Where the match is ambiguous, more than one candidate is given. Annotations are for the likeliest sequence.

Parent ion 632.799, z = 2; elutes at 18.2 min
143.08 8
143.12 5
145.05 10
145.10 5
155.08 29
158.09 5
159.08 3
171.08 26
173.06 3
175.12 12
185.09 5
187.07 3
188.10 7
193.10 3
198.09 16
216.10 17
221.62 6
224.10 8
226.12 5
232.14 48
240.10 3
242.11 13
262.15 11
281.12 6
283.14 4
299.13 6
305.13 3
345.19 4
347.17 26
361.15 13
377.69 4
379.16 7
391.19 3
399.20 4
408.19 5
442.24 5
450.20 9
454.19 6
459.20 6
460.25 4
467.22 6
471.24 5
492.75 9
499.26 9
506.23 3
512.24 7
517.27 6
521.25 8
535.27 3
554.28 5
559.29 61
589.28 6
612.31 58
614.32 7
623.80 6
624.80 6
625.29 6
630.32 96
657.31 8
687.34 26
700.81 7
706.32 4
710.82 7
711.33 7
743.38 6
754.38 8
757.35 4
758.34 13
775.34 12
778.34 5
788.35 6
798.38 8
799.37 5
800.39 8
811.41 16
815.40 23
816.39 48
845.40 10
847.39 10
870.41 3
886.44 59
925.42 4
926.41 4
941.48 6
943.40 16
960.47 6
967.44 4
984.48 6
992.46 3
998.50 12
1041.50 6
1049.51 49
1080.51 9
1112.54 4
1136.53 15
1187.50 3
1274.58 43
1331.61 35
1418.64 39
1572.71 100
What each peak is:
y1 +R	175.12
y2 +S	262.15
y3 +E	391.19
y5 +PA	559.29
y6 +Q	687.34
y7 +Q	815.40
y8 +A	886.44
y9 +Y	1049.51
y10 +S	1136.53
b2 +(cam)-AS	216.10
b3 +Y	379.16
b4 +A	450.20
b6 +QQ	706.32
y1-NH3	158.09
y7-NH3	798.38
y7-H2O++	399.20
b2-H2O	198.09
b3-H2O	361.15
a2	188.10
parent-H2O++	623.80
Hits:
#1 (cam)-ASYAQQPAESR, 0.80
#2 something else, 0.20

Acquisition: In terms of species, the sample is from Homo sapiens. Experimental condition: material: laser-microdissected glomeruli (FFPE kidney biopsy); clinical group: dense deposit disease. Digest: trypsin.